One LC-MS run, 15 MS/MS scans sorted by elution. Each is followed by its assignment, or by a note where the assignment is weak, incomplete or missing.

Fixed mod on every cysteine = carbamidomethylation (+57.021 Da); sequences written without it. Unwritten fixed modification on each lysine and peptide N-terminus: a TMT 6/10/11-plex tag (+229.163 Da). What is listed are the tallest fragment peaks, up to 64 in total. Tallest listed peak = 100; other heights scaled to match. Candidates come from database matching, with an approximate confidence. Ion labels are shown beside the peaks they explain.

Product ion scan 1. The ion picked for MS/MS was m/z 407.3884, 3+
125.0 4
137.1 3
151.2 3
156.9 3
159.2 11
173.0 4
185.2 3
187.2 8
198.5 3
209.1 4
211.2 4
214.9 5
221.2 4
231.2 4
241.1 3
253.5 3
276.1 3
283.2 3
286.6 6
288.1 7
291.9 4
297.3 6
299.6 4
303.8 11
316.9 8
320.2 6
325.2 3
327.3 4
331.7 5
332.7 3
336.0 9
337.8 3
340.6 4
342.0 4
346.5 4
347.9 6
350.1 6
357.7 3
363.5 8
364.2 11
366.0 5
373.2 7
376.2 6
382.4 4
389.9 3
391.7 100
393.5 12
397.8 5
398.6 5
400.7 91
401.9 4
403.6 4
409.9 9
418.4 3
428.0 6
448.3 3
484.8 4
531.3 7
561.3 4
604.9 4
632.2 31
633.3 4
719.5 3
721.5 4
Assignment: none found
Measured neutral mass: 1219.143 Da

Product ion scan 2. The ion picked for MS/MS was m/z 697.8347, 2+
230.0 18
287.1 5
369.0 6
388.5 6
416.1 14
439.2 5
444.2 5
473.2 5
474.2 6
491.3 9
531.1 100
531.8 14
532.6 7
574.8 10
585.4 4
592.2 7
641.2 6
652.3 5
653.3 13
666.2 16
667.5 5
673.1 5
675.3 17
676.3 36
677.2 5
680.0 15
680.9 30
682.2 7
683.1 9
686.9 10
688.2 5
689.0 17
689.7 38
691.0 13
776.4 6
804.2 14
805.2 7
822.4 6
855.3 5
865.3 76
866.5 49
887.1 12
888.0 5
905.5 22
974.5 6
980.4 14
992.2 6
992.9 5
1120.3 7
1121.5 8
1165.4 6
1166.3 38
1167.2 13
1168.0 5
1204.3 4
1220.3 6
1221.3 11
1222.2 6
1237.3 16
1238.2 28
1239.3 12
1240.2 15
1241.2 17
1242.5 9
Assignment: unknown
Measured neutral mass: 1393.655 Da

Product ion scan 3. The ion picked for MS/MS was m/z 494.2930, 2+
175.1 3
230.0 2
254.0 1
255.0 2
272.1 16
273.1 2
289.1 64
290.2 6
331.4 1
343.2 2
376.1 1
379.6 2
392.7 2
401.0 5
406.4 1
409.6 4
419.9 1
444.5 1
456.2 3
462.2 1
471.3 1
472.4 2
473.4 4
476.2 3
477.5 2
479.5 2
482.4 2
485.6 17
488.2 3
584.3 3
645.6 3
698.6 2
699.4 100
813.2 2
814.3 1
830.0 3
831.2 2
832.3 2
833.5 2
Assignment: not identified
Measured neutral mass: 986.571 Da

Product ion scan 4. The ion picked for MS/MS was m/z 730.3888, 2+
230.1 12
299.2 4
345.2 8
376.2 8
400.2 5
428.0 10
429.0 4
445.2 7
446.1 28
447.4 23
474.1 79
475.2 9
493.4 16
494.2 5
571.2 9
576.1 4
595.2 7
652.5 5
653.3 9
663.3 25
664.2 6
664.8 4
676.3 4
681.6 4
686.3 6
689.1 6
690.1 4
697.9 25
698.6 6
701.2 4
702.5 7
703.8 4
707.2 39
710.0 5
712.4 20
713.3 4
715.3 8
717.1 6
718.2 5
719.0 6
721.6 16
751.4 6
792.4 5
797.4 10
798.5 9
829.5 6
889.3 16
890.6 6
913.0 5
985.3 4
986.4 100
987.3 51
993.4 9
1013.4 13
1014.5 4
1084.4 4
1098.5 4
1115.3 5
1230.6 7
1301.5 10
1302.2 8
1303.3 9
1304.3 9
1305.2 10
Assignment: no confident match
Measured neutral mass: 1458.763 Da

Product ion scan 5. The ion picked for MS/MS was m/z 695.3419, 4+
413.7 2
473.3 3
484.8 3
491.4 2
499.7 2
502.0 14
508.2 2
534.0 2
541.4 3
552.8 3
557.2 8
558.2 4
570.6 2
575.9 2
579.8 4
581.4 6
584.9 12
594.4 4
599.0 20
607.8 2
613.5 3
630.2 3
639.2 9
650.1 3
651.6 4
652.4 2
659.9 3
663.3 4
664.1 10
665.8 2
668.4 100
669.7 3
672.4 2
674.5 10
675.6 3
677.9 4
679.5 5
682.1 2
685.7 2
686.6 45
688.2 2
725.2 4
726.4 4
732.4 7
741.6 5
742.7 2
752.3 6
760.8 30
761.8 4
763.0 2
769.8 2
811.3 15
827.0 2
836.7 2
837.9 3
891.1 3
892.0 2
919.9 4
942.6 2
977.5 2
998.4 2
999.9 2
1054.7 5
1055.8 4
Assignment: none found
Measured neutral mass: 2777.338 Da

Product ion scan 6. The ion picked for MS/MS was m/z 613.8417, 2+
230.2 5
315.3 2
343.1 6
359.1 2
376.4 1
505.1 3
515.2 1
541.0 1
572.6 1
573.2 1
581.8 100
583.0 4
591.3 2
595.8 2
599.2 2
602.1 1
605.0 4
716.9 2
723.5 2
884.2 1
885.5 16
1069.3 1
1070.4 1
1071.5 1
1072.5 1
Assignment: none found
Measured neutral mass: 1225.669 Da

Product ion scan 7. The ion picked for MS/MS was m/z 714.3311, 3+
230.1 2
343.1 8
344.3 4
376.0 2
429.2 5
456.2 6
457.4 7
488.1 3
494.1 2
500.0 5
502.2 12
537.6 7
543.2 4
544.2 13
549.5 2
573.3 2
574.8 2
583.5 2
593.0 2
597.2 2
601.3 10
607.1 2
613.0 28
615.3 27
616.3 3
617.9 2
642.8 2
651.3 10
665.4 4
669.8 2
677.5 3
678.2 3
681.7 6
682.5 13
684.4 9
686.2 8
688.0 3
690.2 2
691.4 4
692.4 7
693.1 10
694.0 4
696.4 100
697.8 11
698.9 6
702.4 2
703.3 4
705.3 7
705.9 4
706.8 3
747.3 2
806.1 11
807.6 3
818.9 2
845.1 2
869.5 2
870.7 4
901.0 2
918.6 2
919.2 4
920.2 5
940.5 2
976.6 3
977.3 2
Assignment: none found
Measured neutral mass: 2139.971 Da

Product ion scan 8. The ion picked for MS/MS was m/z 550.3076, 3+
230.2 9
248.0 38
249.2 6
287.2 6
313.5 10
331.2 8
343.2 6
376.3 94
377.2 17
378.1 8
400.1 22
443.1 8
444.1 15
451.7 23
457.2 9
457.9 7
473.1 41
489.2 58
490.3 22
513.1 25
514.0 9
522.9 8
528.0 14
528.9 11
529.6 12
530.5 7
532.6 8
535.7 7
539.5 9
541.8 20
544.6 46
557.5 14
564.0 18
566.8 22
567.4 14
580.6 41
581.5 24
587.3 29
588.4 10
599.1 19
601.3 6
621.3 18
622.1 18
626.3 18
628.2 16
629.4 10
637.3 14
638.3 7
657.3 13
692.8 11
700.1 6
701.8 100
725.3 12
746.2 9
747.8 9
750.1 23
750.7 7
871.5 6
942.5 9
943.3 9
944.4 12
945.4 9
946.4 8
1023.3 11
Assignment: unidentified
Measured neutral mass: 1647.901 Da

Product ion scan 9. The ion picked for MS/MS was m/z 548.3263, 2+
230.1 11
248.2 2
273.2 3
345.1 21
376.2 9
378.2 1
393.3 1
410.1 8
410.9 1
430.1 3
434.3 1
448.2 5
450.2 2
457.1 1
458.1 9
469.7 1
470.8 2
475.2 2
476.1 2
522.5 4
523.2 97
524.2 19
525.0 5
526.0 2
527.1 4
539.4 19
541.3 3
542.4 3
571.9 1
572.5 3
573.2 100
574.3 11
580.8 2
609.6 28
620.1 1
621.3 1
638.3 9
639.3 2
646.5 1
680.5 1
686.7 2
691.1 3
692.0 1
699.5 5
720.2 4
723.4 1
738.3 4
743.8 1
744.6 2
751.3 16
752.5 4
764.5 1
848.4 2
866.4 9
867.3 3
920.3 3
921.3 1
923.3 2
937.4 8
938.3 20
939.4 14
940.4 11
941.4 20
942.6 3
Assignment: no reliable match
Measured neutral mass: 1094.638 Da

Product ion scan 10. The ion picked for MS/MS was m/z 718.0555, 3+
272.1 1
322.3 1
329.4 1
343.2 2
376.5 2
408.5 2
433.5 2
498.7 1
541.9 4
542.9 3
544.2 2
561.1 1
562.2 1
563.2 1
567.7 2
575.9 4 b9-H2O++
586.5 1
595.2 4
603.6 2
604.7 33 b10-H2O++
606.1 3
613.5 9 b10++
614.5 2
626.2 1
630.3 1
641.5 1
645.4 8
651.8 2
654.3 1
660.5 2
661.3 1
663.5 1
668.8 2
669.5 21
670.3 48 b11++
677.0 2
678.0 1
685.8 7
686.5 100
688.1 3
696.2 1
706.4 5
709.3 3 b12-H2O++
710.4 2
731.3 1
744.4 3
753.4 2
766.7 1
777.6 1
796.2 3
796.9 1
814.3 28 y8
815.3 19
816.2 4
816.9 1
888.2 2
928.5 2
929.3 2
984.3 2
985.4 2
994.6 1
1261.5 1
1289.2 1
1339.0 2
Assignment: QAPQVLQSSGLPSSPSSPR (80%)
Measured neutral mass: 2151.145 Da

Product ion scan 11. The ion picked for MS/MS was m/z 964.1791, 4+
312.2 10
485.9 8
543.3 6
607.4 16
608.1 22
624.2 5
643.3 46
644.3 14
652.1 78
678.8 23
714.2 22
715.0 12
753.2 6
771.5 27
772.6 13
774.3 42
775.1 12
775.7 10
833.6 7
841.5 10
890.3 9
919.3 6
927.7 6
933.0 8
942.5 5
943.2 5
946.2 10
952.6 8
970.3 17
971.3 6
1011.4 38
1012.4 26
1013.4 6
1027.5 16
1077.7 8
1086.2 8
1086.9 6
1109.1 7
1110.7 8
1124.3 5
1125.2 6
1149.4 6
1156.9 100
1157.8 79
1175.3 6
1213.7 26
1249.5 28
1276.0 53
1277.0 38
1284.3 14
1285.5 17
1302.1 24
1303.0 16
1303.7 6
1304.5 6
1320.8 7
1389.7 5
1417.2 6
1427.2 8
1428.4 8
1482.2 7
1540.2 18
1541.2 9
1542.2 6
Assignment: no reliable match
Measured neutral mass: 3852.687 Da

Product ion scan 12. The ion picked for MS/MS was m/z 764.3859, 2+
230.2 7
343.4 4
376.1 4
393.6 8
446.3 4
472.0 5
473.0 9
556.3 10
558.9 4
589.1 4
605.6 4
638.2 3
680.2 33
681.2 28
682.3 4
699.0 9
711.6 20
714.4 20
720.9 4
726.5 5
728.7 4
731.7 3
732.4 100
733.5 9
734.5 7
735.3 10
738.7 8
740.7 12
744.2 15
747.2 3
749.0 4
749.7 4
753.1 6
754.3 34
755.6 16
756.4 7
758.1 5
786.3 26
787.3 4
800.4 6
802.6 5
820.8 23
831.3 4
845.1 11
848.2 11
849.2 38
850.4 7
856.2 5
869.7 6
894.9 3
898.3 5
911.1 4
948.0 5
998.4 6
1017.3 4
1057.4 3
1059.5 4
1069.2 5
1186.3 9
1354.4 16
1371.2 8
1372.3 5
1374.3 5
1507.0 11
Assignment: unidentified
Measured neutral mass: 1526.757 Da

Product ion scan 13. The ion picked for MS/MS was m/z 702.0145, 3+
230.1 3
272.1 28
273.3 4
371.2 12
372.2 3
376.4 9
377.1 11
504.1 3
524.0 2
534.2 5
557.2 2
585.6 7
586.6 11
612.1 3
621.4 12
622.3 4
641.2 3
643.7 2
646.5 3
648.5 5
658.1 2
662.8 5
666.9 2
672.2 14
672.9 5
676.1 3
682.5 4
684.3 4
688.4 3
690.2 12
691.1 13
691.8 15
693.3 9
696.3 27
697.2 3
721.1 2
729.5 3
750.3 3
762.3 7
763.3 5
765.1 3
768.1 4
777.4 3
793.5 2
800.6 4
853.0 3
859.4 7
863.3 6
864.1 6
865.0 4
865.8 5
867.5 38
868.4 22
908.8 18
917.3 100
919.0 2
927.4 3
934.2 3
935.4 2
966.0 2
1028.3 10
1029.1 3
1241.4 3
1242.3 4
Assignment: unidentified
Measured neutral mass: 2103.022 Da

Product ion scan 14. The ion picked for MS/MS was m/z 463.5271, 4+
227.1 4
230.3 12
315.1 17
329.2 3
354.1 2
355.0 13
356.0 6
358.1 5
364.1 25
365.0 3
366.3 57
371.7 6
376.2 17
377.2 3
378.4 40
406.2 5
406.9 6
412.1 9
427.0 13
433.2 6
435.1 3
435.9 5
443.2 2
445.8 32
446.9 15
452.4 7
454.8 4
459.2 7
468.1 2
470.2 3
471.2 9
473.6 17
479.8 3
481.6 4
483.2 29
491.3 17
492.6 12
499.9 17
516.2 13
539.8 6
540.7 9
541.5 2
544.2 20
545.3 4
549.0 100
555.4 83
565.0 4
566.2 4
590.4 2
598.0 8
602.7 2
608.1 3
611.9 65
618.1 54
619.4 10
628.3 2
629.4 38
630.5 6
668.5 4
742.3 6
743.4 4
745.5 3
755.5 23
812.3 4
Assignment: no peptide assigned
Measured neutral mass: 1850.079 Da

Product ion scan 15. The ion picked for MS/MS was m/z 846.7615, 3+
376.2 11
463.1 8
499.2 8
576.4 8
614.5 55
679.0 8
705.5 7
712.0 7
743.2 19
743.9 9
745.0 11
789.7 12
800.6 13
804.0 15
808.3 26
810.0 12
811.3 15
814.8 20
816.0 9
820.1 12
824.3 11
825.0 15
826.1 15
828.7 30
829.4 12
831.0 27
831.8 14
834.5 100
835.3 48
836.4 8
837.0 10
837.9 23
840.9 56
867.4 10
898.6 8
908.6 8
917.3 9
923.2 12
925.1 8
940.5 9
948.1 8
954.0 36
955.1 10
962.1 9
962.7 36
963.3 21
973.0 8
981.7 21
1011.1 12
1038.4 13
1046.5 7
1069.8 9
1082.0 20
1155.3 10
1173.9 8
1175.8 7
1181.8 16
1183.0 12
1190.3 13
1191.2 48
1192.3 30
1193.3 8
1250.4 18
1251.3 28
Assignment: no reliable match
Measured neutral mass: 2537.263 Da

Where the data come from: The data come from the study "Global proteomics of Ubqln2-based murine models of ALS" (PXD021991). The study covers Homo sapiens and Mus musculus. Sample details: material: hippocampus; tmt channels: Ubqln2 knockout and wild type littermates mixed; method: TMT10-plex SPS-MS3, Orbitrap Fusion; fraction: 5. The proteins had been digested by trypsin. Fragmentation | CID. Low-resolution MS/MS; allow 0.5 m/z on fragment masses.